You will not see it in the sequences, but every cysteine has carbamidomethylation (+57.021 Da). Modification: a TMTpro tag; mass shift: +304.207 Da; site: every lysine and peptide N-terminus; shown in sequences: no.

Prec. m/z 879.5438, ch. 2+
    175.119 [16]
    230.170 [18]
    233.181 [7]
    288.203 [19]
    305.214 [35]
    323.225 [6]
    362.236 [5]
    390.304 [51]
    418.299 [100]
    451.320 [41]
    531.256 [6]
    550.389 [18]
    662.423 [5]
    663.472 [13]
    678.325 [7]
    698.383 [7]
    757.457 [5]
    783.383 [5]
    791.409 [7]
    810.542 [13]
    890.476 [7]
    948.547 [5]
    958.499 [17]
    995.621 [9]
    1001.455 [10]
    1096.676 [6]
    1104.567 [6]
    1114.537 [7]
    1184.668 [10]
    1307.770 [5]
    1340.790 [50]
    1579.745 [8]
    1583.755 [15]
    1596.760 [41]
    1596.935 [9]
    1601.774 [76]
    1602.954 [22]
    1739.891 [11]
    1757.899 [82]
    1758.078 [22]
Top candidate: IPFTGQFLVK - 0.99
Chemical formula: C73[13C]14H138N14[15N]4O19
Calculated monoisotopic mass: 1757.0737 Da
Species: Python bivittatus
Measured neutral mass: 1757.073 Da
Residues the ladder does not order: P2-F3, G5-Q6
Ion assignments:
418.299 b1
390.304 a1
1340.790 y9
451.320 y1
305.214 cleaved tag
1758.078 precursor
550.389 y2
663.472 y3
810.542 y4
995.621 y6
678.325 int. PFTGQF
1096.676 y7
531.256 int. PFTGQ
948.547 b6
662.423 b3
1307.770 b9

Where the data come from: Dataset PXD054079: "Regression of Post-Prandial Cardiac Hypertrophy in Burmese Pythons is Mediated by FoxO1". organism=Python bivittatus. Experimental condition: material: heart ventricle tissue; mixed: pooled feeding timepoints (TMT multiplex). Digestion was done with trypsin. Run on Q Exactive HF-X. Peaks come from MaxQuant's processed lists, in which most multiply charged fragments are given as 1+.